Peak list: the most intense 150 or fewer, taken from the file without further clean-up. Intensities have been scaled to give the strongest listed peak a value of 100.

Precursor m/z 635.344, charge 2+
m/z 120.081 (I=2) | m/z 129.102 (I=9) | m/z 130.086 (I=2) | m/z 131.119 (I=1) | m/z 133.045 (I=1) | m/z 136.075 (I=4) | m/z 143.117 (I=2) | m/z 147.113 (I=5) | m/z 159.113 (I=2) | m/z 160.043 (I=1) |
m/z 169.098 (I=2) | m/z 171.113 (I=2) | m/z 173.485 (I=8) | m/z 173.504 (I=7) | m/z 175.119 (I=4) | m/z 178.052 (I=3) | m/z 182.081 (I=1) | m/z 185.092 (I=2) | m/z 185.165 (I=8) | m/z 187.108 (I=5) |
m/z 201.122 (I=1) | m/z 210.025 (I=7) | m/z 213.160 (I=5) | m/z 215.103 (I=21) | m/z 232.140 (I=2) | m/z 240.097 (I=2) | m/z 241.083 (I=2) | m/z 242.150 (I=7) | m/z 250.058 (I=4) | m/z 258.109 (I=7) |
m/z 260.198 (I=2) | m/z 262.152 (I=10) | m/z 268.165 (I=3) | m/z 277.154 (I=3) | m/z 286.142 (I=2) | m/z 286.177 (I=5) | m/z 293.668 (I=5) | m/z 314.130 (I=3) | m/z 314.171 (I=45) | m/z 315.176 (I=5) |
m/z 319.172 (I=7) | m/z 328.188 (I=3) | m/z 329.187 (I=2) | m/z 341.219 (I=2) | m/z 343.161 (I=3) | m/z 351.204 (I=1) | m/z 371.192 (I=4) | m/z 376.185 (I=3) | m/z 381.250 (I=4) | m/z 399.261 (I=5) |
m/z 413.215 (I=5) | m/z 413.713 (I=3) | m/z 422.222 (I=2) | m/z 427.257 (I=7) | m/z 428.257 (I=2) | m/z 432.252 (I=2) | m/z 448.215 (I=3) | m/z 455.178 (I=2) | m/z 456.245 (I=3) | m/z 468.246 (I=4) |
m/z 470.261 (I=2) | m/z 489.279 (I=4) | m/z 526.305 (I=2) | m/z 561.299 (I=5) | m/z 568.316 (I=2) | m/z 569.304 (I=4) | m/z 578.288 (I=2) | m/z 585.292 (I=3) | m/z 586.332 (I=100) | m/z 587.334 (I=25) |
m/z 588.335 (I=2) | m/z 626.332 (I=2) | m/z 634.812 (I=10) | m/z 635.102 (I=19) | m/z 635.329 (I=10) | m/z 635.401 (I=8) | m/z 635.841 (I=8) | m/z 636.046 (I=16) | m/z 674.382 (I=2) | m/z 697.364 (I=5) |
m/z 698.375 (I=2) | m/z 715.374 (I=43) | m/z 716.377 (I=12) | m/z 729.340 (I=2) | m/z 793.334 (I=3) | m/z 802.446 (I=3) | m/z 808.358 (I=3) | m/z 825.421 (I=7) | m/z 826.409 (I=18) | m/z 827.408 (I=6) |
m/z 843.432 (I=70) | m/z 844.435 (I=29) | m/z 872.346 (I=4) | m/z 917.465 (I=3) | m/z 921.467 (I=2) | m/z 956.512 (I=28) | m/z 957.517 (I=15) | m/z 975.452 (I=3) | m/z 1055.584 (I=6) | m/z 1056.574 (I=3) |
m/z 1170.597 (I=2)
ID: VDVIQEPGLSGR
Est. probability: 99%
Other candidates: n/a
Modifications: none | Monoisotopic mass: 1268.6725 Da | Protein: Thioredoxin-related transmembrane protein 4 (Tmx4, Q8C0L0) | Neutral mass: 1268.673 Da | Residues whose order the peaks leave open: none
Fragment ions: y6 (586.332) | y8 (843.432) | b3 (314.171) | y7 (715.374) | y8 iso1 (844.435) | y9 (956.512) | y6 iso1 (587.334) | b2 (215.103) | y8-NH3 (826.409) | y9 iso1 (957.517) | y7 iso1 (716.377) | int(VI-CO) (185.165) | y8-H2O (825.421) | y3 (319.172) | int(QE) (258.109) | b4 (427.257) | int(IQ) (242.150) | y8-NH3 iso1 (827.408) | y10 (1055.584) | b3 iso1 (315.176) | y7-H2O (697.364) | a3 (286.177) | y8-H2O(2+) (413.215) | a2 (187.108) | y6(2+) (293.668) | a4 (399.261) | int(VI) (213.160) | y5 (489.279) | y6-NH3 (569.304) | int(IQEP) (468.246) | int(IQE) (371.192) | y1 (175.119) | int(DVIQ) (456.245) | y8-H2O(2+) iso1 (413.713) | int(DVI) (328.188) | int(PGL) (268.165) | y11 (1170.597) | int(VIQE) (470.261) | y4 (432.252) | int(VIQ) (341.219) | int(GL-CO) (143.117) | y2 (232.140) | b4 iso1 (428.257) | y6-H2O (568.316) | y6 iso2 (588.335) | int(GL) (171.113) | y8(2+) (422.222) | int(QE-H2O) (240.097) | precursor-H2O(2+) (626.332) | int(LS) (201.122)

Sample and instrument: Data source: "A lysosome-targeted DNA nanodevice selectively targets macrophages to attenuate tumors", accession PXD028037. Species of origin: Mus musculus. Cells lysed in 4% sodium deoxycholate, reduced with DTT, alkylated with iodoacetamide, trypsin digested overnight, SDC removed by TFA precipitation, desalted on Oasis HLB µElution plate; LC-MS/MS on Orbitrap Fusion Lumos. Digestion enzyme: trypsin. Spectra from Orbitrap Fusion Lumos, fragmentation method HCD.